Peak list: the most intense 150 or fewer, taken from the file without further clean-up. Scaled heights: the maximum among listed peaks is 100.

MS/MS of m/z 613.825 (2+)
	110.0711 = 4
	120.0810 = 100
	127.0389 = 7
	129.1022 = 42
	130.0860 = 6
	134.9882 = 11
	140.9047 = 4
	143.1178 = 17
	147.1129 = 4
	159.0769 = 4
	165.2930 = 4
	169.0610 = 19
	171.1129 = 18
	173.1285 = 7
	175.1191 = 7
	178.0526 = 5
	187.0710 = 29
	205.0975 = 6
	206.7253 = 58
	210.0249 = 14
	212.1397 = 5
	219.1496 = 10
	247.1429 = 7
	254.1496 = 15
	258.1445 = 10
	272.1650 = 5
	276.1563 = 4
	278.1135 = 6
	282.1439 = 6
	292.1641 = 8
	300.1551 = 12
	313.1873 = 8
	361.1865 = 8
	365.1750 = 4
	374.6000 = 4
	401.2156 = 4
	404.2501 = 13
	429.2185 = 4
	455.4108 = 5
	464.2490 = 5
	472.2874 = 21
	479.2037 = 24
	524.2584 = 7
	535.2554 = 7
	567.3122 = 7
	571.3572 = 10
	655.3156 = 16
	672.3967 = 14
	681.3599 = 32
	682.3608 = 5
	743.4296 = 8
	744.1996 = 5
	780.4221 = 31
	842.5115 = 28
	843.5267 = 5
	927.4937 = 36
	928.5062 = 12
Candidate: EGIFVNYKEK - firm
Modified residues: none
Formula: C57H87N13O17
Calculated monoisotopic mass: 1225.6343 Da
Bonds covered: 8 of 9
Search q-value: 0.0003
Protein: Uncharacterized protein (PFDSM3638_01060, A0A5C0XMC2)
Taxon: Pyrococcus furiosus
Neutral mass: 1225.635 Da
Stretches of unproven order: E1-G2
Interpreted peaks: 147.1129 y1+, 276.1563 y2+, 404.2501 y3+, 567.3122 y4+, 681.3599 y5+, 780.4221 y6+, 927.4937 y7+, 464.2490 y7++, 187.0710 b2+, 300.1551 b3+, 129.1022 y1-H2O+, 130.0860 y1-NH3+, 258.1445 y2-H2O+, 169.0610 b2-H2O+, 282.1439 b3-H2O+, 429.2185 b4-H2O+, 159.0769 a2+, 143.1178 int(GI-CO), 171.1129 int(GI), 219.1496 int(FV-CO), 247.1429 int(FV), 278.1135 int(NY), 292.1641 int(YK), 361.1865 int(FVN), 120.0810 immonium F, 682.3608 y5+ M+1

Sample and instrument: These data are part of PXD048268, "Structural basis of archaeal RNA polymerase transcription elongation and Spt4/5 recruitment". In terms of species, the sample is from Pyrococcus furiosus. Recorded for this sample: material: His-tag affinity eluate from cell lysate; genotype: His-tagged rpoD (RNA polymerase subunit D); treatment: pulldown bait: His-tagged RNA polymerase; time: 12 hours growth; medium: half-strength SME with yeast extract, peptone, pyruvate; setting: 95 °C, anaerobic. Proteins were subjected to digestion with trypsin. Measured on Q Exactive HF.